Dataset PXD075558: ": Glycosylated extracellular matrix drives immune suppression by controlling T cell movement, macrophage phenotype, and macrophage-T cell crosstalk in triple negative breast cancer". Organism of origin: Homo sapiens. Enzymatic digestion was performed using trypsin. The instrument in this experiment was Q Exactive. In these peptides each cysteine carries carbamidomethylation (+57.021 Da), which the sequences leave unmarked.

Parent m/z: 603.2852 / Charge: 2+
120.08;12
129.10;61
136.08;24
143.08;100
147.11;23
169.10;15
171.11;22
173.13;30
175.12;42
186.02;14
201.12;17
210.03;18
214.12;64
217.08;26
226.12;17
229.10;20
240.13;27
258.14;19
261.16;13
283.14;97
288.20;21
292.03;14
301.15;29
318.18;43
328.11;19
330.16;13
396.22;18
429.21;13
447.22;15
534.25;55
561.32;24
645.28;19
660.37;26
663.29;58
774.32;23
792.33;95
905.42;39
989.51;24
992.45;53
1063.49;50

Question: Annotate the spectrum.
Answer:
* 147.11 = y1 +K
* 261.16 = y2 +N
* 318.18 = y3 +G
* 447.22 = y4 +E
* 534.25 = y5 +S
* 663.29 = y6 +E
* 792.33 = y7 +E
* 905.42 = y8 +L
* 992.45 = y9 +S
* 1063.49 = y10 +A
* 143.08 = b1 +[Carbamyl]-V
* 214.12 = b2 +A
* 301.15 = b3 +S
* 129.10 = y1-18
* 429.21 = y4-18
* 645.28 = y6-18
* 283.14 = b3-18
* 396.22 = b4-18
* 173.13 = SL-28 internal
* 201.12 = SL internal

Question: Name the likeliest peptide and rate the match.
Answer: [Carbamyl]-VASLEESEGNK [90%]

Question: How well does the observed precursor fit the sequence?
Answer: Theoretical m/z = 603.2859, thus error = -1.1 ppm.

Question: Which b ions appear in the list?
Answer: b1, b2 and b3.

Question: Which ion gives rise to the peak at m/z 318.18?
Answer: The ion y3 accounts for m/z 318.18: the last 3 residues (GNK), charge 1+.